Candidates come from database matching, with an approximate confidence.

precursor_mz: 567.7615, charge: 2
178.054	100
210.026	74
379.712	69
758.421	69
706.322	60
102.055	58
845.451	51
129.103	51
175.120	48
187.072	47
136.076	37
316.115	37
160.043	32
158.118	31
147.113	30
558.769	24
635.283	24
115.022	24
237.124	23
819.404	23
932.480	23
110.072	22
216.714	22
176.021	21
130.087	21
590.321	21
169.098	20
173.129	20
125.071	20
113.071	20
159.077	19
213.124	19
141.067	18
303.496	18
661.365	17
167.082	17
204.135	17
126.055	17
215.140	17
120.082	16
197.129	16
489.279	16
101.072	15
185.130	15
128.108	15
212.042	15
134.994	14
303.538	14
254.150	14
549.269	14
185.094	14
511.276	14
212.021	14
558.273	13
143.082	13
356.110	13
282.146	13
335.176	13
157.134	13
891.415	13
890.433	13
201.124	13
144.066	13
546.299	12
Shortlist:
- ADELANADMGK - 0.99
Elemental formula: C45H75N13O19S
Calculated mass: 1133.5023 Da
Intensity explained: 25%
Protein match: Nucleoid-associated protein KB449_28170 (KB449_28170, A0ABT6TRH9)
Protein positions: 82-92
Precursor neutral mass: 1133.508 Da
Interpreted peaks: 706.322 [y7], 102.055 [imm. E], 129.103 [y1-H2O], 187.072 [b2], 316.115 [b3], 147.113 [y1], 635.283 [y6], 819.404 [y8], 130.087 [y1-NH3], 159.077 [a2], 204.135 [y2], 335.176 [y3]

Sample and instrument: organism=Cohnella sp. Conditions of this sample: strain: 56 VKM B-36720; genome: JAZDQE000000000; material: culture supernatant (secretome); extract: in-gel tryptic digest. The digesting enzyme was trypsin. Run on Q Exactive HF, fragmented with HCD.